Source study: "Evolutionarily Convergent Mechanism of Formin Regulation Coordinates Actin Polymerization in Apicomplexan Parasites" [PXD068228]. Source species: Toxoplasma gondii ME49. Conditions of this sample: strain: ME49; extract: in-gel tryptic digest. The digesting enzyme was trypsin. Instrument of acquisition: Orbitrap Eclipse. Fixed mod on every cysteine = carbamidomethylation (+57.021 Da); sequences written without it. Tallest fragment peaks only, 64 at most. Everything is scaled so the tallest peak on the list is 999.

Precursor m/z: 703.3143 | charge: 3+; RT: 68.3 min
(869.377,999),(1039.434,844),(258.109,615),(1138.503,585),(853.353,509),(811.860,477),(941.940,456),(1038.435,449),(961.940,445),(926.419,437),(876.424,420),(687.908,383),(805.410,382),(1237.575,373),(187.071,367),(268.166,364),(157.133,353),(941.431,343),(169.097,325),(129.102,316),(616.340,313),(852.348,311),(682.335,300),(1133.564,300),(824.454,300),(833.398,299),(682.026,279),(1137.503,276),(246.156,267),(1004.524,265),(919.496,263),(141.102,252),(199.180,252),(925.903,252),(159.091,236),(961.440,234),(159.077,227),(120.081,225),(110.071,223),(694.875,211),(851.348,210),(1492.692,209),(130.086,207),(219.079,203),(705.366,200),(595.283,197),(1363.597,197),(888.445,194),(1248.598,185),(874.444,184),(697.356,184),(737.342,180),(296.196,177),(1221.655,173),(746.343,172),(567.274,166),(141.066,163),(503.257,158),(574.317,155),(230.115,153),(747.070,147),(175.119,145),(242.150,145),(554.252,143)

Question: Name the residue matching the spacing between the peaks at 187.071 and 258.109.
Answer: The distance between the peaks is 71.038, which fits the residue mass of alanine (A), 71.037.

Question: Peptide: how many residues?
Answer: 18 residues long.

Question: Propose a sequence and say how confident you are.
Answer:
1. ADAIDMQDDEKEMLQEAR - near certain

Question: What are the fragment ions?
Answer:
869.377,y14²⁺
258.109,b3
811.860,y13²⁺
961.940,y16²⁺ isotope
876.424,y7
187.071,b2
616.340,y5
1133.564,y9
246.156,y2
1004.524,y8
961.440,y16²⁺
159.077,a2
1248.598,y10
737.342,y12-H2O²⁺
746.343,y12²⁺
503.257,y4
230.115,a3
175.119,y1

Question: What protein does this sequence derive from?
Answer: Myb family DNA-binding domain-containing protein (TGME49_275480, S8GDA5), residues 162 to 179.

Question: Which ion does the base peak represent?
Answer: At m/z 869.377: y14²⁺, corresponding to the last 14 residues (DMQDDEKEMLQEAR), charge 2+.

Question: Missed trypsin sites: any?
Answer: 1 found, after K11.

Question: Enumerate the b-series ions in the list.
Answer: b2 and b3.